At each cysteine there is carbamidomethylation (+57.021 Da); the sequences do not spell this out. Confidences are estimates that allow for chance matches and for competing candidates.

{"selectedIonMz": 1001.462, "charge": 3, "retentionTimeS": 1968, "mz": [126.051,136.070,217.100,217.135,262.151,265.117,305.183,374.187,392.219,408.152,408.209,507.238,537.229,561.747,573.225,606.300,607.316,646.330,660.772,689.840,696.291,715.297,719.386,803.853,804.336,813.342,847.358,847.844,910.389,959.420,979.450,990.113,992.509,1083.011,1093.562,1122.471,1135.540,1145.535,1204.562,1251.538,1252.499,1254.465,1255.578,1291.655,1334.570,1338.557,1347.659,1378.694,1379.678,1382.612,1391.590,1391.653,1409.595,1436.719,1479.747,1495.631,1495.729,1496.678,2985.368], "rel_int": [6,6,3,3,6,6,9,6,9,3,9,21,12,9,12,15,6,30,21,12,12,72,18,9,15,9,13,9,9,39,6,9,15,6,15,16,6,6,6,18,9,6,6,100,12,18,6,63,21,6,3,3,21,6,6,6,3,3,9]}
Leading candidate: RGDEDAAPFYESANTSPTTCLIVDSASK
Probability: 0.99
Other contenders: none found
Modifications: only the fixed ones; Backbone bonds with an ion: 17 of 27; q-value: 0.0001; Organism: Actinidia chinensis
Ions assigned: 305.183 [y3], 392.219 [y4], 507.238 [y5], 606.300 [y6], 719.386 [y7], 992.509 [y9], 1093.562 [y10], 1291.655 [y12], 646.330 [y12++], 1378.694 [y13], 689.840 [y13++], 1479.747 [y14], 573.225 [b5], 715.297 [b7], 959.420 [b9], 1122.471 [b10], 561.747 [b10++], 1251.538 [b11], 1338.557 [b12], 1409.595 [b13], 1135.540 [y21-H2O++], 660.772 [b12-H2O++], 1391.590 [b13-H2O], 696.291 [b13-H2O++], 803.853 [b15-H2O++], 804.336 [b15-NH3++], 847.358 [b16-H2O++], 847.844 [b16-NH3++]

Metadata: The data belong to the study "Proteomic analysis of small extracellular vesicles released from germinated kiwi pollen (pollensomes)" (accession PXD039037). The sample material stems from Actinidia chinensis. Conditions of this sample: material: extracellular vesicles from pollen; treatment: germinated pollen; medium: germination medium (10% sucrose, boric acid, calcium nitrate). The protease here was trypsin. Instrument = TripleTOF 6600.